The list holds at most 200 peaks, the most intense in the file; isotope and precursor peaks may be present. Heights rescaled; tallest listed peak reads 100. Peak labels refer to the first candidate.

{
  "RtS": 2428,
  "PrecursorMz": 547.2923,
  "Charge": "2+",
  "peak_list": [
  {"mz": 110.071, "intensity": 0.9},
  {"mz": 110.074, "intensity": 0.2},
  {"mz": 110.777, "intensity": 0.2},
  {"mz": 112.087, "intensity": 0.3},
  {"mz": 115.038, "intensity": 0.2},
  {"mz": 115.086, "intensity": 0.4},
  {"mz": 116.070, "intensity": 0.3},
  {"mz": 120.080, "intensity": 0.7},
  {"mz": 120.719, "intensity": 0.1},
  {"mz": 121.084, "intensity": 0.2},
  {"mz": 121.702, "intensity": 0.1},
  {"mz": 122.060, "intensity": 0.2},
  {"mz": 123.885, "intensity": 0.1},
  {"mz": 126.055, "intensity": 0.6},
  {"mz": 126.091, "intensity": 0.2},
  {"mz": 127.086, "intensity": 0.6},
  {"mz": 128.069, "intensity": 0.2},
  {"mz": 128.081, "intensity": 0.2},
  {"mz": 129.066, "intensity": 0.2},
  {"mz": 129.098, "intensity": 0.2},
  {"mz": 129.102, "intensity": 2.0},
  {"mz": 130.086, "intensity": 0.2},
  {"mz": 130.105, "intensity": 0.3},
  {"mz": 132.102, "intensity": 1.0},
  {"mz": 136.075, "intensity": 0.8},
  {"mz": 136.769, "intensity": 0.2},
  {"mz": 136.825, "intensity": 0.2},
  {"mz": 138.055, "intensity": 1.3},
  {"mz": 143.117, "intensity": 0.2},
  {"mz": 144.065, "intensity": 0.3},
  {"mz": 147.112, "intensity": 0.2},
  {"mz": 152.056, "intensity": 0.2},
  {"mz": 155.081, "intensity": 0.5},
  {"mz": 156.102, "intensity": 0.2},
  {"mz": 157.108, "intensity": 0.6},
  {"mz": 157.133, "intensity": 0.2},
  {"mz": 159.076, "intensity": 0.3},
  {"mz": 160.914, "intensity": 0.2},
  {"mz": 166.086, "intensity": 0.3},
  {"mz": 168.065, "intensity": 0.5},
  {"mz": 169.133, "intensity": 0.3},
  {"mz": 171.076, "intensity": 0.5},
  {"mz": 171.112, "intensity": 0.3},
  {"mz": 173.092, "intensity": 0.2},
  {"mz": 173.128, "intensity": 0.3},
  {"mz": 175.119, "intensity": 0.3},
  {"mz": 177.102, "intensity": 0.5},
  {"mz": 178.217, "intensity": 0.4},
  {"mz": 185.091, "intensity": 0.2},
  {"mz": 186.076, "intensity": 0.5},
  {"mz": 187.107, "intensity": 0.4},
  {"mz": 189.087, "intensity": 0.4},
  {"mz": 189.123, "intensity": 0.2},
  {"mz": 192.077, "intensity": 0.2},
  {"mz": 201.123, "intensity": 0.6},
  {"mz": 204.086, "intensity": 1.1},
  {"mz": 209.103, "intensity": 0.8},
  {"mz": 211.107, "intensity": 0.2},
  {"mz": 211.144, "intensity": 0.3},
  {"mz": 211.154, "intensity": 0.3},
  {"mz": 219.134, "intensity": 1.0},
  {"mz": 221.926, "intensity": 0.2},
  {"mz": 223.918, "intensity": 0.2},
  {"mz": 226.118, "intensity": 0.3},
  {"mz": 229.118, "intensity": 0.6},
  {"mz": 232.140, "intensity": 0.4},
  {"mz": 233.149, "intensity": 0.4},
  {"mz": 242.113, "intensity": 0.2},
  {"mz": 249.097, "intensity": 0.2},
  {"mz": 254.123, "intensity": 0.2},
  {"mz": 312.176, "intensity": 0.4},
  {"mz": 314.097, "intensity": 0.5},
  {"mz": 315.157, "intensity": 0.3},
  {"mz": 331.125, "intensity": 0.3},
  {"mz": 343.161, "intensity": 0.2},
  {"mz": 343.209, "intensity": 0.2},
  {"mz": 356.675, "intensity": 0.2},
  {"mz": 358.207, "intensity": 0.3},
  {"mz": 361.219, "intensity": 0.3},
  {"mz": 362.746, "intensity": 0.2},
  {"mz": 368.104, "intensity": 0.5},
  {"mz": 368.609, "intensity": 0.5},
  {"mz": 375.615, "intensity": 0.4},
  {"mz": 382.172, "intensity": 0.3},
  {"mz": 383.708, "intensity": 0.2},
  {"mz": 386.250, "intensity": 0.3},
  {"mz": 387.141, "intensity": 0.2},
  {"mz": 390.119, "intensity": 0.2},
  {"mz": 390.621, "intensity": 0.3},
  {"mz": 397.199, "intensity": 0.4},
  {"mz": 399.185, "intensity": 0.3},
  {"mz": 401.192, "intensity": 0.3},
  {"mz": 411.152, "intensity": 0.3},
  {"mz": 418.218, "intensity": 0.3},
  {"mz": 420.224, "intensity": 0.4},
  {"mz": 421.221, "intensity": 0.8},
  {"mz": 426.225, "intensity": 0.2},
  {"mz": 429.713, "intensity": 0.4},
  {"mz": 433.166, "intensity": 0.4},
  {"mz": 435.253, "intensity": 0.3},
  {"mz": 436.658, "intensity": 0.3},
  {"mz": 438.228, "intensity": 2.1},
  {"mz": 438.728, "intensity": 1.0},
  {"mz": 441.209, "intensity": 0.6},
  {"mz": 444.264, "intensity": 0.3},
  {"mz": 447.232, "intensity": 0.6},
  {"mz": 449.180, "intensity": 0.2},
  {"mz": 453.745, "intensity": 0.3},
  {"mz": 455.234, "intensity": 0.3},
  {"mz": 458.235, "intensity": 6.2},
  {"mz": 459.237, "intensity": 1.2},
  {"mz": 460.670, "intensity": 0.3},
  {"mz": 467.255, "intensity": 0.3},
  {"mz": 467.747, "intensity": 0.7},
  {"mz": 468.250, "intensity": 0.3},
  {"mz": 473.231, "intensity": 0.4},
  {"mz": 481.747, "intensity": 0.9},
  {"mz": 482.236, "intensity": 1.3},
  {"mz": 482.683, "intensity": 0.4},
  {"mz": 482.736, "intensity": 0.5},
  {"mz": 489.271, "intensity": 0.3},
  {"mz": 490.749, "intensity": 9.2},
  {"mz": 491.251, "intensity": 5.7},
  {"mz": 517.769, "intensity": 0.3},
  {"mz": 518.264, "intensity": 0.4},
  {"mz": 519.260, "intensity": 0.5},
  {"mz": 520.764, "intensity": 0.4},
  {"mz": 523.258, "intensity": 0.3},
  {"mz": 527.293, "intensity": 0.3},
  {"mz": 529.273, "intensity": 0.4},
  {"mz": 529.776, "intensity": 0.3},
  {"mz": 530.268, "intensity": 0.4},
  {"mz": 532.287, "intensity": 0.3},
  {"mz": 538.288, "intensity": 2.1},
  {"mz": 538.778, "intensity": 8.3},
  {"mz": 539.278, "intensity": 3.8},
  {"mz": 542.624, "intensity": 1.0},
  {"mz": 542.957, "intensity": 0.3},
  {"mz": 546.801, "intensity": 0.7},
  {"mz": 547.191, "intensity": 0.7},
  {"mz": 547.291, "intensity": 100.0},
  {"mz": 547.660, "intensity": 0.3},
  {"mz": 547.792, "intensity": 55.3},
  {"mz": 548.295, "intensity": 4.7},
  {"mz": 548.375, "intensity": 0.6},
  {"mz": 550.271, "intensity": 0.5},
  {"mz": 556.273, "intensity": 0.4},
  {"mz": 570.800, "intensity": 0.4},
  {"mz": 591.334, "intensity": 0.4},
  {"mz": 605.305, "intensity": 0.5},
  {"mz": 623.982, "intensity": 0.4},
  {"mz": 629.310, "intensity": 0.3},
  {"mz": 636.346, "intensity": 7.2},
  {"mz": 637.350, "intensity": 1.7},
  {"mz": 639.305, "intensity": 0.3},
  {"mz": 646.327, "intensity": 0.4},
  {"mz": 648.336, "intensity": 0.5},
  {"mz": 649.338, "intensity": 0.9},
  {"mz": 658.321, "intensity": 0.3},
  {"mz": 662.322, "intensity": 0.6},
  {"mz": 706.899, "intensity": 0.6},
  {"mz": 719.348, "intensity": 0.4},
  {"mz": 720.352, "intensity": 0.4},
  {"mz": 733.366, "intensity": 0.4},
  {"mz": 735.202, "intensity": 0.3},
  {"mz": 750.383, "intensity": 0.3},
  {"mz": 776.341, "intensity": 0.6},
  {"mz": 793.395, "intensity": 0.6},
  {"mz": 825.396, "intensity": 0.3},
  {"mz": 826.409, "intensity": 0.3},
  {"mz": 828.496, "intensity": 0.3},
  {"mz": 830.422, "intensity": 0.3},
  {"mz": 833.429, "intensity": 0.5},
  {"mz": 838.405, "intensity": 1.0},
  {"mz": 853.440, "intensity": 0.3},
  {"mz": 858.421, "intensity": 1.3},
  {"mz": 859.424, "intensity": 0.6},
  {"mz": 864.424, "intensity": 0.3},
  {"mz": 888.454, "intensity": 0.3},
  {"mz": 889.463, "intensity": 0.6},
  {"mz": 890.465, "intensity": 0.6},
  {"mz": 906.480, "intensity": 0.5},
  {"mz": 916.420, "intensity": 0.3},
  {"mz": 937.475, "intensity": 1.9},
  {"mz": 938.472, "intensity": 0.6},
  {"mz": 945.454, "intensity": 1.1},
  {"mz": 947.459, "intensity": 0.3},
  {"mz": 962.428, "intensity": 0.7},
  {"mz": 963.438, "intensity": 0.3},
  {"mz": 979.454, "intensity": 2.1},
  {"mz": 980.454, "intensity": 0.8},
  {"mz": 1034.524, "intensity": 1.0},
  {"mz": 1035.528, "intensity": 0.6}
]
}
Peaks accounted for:
132.102: y1
219.134: y2
636.346: y6
838.405: y8
937.475: y9
343.209: b3
458.235: b4
605.305: b5
662.322: b6
719.348: b7
438.228: b8²⁺
481.747: b9²⁺
201.123: y2-H2O
358.207: y3-NH3
733.366: y7-H2O
441.209: b4-NH3
858.421: b8-NH3
429.713: b8-NH3²⁺
945.454: b9-NH3
473.231: b9-NH3²⁺
538.288: prec-H2O²⁺
538.778: prec-NH3²⁺
547.291: prec²⁺
187.107: int(VS)
418.218: int(FGGR)
112.087: R-NH3 immonium
120.080: F immonium
438.728: b8²⁺+i
459.237: b4+i
539.278: prec-NH3²⁺+i
547.792: prec²⁺+i
548.295: prec²⁺+2i
637.350: y6+i
859.424: b8-NH3+i
938.472: y9+i
Interpretation: RVSDFGGRSL [0.99]
Modified residues: none; Calculated monoisotopic mass: 1092.5676 Da; Precursor error: +2.2 ppm; Share of listed intensity explained: 73%; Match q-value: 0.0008; Source protein: Replication protein A 70 kDa DNA-binding subunit (RPA1, P27694); Organism: Homo sapiens; Order taken from the database: none

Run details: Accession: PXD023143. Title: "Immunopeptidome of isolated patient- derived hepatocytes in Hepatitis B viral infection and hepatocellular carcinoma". The sample derives from Homo sapiens. No protease was added before measurement. How were the spectra acquired? On Orbitrap Fusion Lumos, using HCD.